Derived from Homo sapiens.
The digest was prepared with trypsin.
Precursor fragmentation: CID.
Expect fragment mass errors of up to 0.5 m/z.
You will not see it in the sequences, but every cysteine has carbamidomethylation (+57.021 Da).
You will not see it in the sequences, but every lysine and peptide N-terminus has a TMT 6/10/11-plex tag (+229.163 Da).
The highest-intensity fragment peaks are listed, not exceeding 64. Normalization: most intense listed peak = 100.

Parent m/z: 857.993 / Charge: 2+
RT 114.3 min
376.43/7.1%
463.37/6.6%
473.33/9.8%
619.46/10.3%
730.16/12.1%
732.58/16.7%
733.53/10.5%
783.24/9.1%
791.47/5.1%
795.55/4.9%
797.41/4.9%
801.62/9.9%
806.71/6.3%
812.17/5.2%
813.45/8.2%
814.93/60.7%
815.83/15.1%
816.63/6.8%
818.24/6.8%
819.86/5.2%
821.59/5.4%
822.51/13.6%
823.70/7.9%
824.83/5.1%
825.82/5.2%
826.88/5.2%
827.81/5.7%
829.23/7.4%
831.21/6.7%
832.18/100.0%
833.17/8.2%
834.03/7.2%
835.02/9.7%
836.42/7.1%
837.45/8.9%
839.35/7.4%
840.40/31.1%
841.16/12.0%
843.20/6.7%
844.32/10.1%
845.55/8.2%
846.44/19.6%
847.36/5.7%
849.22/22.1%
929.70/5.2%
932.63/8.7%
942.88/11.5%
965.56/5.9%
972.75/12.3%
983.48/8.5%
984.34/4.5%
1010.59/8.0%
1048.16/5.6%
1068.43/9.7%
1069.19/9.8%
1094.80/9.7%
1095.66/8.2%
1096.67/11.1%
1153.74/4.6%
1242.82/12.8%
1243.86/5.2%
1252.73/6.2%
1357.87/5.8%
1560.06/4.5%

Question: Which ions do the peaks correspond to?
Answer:
| m/z | ion |
|---|---|
| 376.43 | y1 +K |
| 463.37 | y2 +S |
| 619.46 | y4 +GV |
| 732.58 | y5 +L |
| 932.63 | y7 +SL |
| 1242.82 | y9 +FY |
| 1357.87 | y10 +D |
| 473.33 | b2 +QD |
| 983.48 | b6 |
| 1096.67 | b7 +L |
| 1153.74 | b8 +G |
| 1252.73 | b9 +V |
| 965.56 | b6-H2O |
| 849.22 | precursor-H2O++ |
| 984.34 | b6 iso1 |
| 1243.86 | y9 iso1 |

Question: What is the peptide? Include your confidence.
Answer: QDFYSLLGVSK (99%)

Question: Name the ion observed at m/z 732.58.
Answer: m/z 732.58 is labelled y5, which refers to the last 5 residues (LGVSK), charge 1+.

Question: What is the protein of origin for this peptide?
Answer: DnaJ homolog subfamily C member 10 (DNAJC10, Q8IXB1), residues 34 to 44.

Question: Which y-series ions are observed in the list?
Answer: y1, y2, y4, y5, y7, y9 and y10.